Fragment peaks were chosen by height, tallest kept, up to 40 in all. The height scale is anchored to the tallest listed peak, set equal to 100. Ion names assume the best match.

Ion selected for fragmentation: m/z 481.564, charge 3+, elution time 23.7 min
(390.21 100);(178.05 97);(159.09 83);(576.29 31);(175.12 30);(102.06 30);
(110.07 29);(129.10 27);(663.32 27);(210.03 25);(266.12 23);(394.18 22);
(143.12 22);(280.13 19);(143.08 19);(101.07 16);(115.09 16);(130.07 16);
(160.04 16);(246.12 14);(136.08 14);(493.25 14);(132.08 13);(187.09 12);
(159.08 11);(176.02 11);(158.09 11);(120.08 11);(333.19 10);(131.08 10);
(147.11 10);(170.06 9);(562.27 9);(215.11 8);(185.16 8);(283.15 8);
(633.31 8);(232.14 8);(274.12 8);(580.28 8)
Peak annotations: {"175.12": "y1 +R", "232.14": "y2 +G", "333.19": "y3 +T", "390.21": "y4 +G", "576.29": "y5 +W", "663.32": "y6 +S", "266.12": "b3 +AGH", "394.18": "b4 +Q", "493.25": "b5 +V", "580.28": "b6 +S", "158.09": "y1-NH3", "215.11": "y2-NH3", "280.13": "y5-NH3²⁺", "562.27": "b6-H2O", "633.31": "b7-H2O", "101.07": "a2", "131.08": "int. SA-CO", "159.08": "int. SA", "246.12": "int. SW-CO", "274.12": "int. SW", "102.06": "imm(E)", "110.07": "imm(H)", "159.09": "imm(W)"}
Hits:
1. AGHQVSAESWGTGR	99%
Molecular formula: C60H91N21O21
Matched intensity: 61%
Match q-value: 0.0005
Observed mass: 1441.670 Da
Order taken from the database: A1-H3, A7-E8

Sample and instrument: Derived from Macrostomum lignano. The sample: strain: DV1; material: adhesive footprints. Digest: trypsin. Fragment spectra were generated by HCD and measured on Q Exactive.